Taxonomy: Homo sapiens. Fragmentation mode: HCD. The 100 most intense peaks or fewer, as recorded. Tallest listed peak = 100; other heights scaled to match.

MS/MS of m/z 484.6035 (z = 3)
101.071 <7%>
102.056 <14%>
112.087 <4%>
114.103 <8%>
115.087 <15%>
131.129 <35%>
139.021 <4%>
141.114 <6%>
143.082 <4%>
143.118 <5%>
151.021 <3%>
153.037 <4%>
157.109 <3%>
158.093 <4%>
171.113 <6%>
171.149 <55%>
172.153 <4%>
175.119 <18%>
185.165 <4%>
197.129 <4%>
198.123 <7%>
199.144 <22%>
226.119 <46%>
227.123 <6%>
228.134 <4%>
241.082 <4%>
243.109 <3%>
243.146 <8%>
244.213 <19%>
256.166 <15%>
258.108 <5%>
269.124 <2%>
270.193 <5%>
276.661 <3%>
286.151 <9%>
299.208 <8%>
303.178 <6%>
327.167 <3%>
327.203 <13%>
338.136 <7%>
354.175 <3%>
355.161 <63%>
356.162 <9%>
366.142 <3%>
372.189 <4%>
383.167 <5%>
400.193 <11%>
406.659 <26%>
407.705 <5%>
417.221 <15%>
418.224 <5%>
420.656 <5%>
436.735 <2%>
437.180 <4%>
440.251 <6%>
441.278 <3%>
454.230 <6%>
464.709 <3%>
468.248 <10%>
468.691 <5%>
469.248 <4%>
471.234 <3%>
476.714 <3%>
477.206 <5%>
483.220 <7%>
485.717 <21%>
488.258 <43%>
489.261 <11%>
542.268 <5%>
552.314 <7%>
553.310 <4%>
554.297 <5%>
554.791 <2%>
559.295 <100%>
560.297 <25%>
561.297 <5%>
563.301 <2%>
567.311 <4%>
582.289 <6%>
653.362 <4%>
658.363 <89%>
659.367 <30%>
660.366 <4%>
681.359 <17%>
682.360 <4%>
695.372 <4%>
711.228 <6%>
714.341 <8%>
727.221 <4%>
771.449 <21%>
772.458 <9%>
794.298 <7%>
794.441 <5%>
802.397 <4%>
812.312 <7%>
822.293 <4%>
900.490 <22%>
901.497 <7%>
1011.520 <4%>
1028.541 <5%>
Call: VVGAPQEIVAANQR (near certain, 99%)
Mods: none | Bonds covered: 12 of 13 | From protein: Integrin alpha-M (ITGAM, P11215) | Observed mass: 1450.789 Da
Peak labels: {"101.071": "imm(Q)", "102.056": "imm(E)", "112.087": "imm(R-NH3)", "115.087": "int(AA-CO)", "143.082": "int(AA)", "143.118": "int(VA-CO)", "157.109": "y1-H2O", "158.093": "y1-NH3", "171.113": "int(VA)", "171.149": "a2", "172.153": "a2 iso1", "175.119": "y1", "198.123": "int(PQ-CO)", "199.144": "b2", "226.119": "int(PQ)", "227.123": "int(PQ) iso1", "228.134": "int(VGA)", "243.109": "int(NQ)", "256.166": "b3", "258.108": "int(QE)", "286.151": "y2-NH3", "299.208": "a4", "303.178": "y2", "327.203": "b4", "354.175": "int(GAPQ)", "355.161": "int(PQE)", "356.162": "int(PQE) iso1", "400.193": "y3-NH3", "417.221": "y3", "418.224": "y3 iso1", "468.248": "int(PQEI)", "469.248": "int(PQEI) iso1", "471.234": "y4-NH3", "488.258": "y4", "489.261": "y4 iso1", "542.268": "y5-NH3", "552.314": "b6", "554.297": "y10-H2O++", "554.791": "y10-NH3++", "559.295": "y5", "560.297": "y5 iso1", "561.297": "y5 iso2", "563.301": "y10++", "567.311": "int(PQEIV)", "653.362": "a7", "658.363": "y6", "659.367": "y6 iso1", "660.366": "y6 iso2", "681.359": "b7", "682.360": "b7 iso1", "771.449": "y7", "772.458": "y7 iso1", "794.441": "b8", "900.490": "y8", "901.497": "y8 iso1", "1011.520": "y9-NH3", "1028.541": "y9"}